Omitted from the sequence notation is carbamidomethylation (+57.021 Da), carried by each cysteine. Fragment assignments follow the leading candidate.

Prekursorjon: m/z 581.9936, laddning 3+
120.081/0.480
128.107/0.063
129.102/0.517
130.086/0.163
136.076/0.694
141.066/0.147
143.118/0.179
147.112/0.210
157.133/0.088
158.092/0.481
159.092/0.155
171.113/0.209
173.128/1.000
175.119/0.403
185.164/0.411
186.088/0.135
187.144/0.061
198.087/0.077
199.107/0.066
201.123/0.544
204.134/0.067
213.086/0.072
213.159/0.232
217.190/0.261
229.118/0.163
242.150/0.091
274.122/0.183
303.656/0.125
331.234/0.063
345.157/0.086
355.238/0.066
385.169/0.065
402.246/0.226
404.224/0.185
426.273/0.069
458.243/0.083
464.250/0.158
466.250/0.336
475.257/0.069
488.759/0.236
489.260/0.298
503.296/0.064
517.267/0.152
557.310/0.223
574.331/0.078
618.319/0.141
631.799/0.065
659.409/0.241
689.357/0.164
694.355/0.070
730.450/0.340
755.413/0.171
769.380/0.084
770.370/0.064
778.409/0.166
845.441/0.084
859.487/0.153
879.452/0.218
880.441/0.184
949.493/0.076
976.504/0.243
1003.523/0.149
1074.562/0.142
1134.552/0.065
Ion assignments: 147.11 is y1 +K, 331.23 is y3 +LA, 659.41 is y6 +SLQ, 730.45 is y7 +A, 859.49 is y8 +E, 213.16 is b2 +IV, 355.24 is b4 +AA, 557.31 is b6 +MA, 129.10 is y1-18, 130.09 is y1-17, 201.12 is y2-17, 185.16 is a2, 242.15 is internal VAA, 274.12 is internal AAM, 345.16 is internal AAMA, 426.27 is internal LQLA
Sequences that fit:
- IVAAMALAGSEASLQLAK, high, 99%
Modified residues: none
Molecular formula: C76H134N20O24S
Intensity explained: 29%
Backbone bonds with an ion: 8 of 17
Protein's organism: Streptococcus mutans

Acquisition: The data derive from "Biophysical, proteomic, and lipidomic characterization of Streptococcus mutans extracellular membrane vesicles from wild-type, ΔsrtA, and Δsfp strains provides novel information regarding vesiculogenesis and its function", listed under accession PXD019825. organism=Streptococcus mutans serotype C. Sample details: material: cytoplasmic membrane; medium: Terleckyj defined medium; genotype: wild type. For digestion, trypsin was used. Recorded on Q Exactive HF.